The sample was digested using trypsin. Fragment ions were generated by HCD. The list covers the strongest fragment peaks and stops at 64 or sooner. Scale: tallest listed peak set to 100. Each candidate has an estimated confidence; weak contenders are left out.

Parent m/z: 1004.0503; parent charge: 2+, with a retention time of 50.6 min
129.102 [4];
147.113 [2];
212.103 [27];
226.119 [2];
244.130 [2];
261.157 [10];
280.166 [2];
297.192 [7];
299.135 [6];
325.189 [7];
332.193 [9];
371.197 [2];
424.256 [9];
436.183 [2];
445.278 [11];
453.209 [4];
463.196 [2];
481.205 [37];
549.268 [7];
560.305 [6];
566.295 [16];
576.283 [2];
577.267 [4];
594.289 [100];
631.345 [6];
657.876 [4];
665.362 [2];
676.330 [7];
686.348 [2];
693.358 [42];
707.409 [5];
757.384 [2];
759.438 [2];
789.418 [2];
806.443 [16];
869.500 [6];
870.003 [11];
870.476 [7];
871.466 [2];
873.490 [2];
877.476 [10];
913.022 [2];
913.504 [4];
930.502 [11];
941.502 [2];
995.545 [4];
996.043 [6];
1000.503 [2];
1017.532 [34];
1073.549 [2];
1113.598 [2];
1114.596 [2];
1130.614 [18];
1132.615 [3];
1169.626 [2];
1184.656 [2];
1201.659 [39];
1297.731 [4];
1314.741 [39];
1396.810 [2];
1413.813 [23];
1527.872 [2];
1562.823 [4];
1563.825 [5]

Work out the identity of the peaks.
- y_1+ +K, 147.113
- y_2+ +N, 261.157
- y_3+ +A, 332.193
- y_4+ +L, 445.278
- y_5+ +D, 560.305
- y_6+ +A, 631.345
- y_7+ +K, 759.438
- y_8+ +N, 873.490
- y_9+ +G, 930.502
- y_10+ +S, 1017.532
- y_11+ +L, 1130.614
- y_12+ +A, 1201.659
- y_13+ +I, 1314.741
- y_13++, 657.876
- y_14+ +V, 1413.813
- y_14++, 707.409
- y_17++ +PNI, 869.500
- y_18++ +S, 913.022
- b_5+, 481.205
- b_6+ +I, 594.289
- b_7+ +V, 693.358
- b_8+ +I, 806.443
- b_9+ +A, 877.476
- b_16+, 1562.823
- y_1-H2O+, 129.102
- y_2-NH3+, 244.130
- y_10-NH3+, 1000.503
- y_11-NH3+, 1113.598
- b_5-H2O+, 463.196
- b_6-H2O+, 576.283
- b_6-NH3+, 577.267
- b_7-NH3+, 676.330
- b_8-NH3+, 789.418
- a_5+, 453.209
- a_6+, 566.295
- a_7+, 665.362
- prec-NH3++, 995.545
- int. PN, 212.103
- int. SPN, 299.135
- int. PNI, 325.189
- int. ADLA, 371.197
- int. PNIV, 424.256
- y_17++ 13C, 870.003
- prec-NH3++ 13C, 996.043
- y_11-NH3+ 13C, 1114.596
- b_16+ 13C, 1563.825

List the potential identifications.
[Gln->pyro-Glu]-QASPNIVIALSGNKADLANK [near certain, 99%]